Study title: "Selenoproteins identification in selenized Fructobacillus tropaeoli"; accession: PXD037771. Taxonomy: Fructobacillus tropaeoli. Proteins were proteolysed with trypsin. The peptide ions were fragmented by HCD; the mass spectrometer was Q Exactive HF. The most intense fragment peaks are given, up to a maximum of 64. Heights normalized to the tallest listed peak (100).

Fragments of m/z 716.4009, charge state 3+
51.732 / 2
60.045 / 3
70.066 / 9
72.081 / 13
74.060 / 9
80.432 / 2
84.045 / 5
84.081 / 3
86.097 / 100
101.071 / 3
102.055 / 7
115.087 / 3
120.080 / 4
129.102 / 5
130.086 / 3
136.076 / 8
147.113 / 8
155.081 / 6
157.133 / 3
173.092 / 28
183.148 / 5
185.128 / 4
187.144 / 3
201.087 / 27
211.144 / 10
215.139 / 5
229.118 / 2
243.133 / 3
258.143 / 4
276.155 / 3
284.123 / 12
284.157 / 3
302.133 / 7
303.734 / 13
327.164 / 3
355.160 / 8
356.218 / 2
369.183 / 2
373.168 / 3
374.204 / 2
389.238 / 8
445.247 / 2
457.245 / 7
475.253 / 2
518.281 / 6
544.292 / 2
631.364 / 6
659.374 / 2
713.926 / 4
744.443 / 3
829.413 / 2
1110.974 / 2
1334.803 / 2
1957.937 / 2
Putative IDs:
#1 AETAPLYTLAALSTLLELEK (90%)
Molecular formula: C98H163N21O32
Calculated monoisotopic mass: 2146.1773 Da
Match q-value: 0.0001
Ions assigned: 86.097 = immonium L/I, 173.092 = a_2, 201.087 = b_2, 284.123 = b_3-H2O, 211.144 = int(PL), 70.066 = immonium P, 74.060 = y_1(2+), 355.160 = b_4-H2O, 389.238 = y_3, 136.076 = immonium Y, 147.113 = y_1, 102.055 = immonium E, 302.133 = b_3, 631.364 = y_5, 518.281 = y_4, 215.139 = int(TL), 183.148 = int(PL-CO), 84.045 = immonium E-H2O, 129.102 = y_1-H2O, 258.143 = y_2-H2O, 185.128 = int(LA), 157.133 = int(LA-CO), 130.086 = y_1-NH3, 187.144 = int(TL-CO), 243.133 = int(LE), 373.168 = b_4, 276.155 = y_2, 60.045 = immonium S, 84.081 = immonium K-NH3, 744.443 = y_6, 356.218 = int(LLE), 475.253 = int(PLYT), 659.374 = int(PLYTLA), 829.413 = b_8-H2O, 374.204 = int(PLY), 445.247 = int(APLY)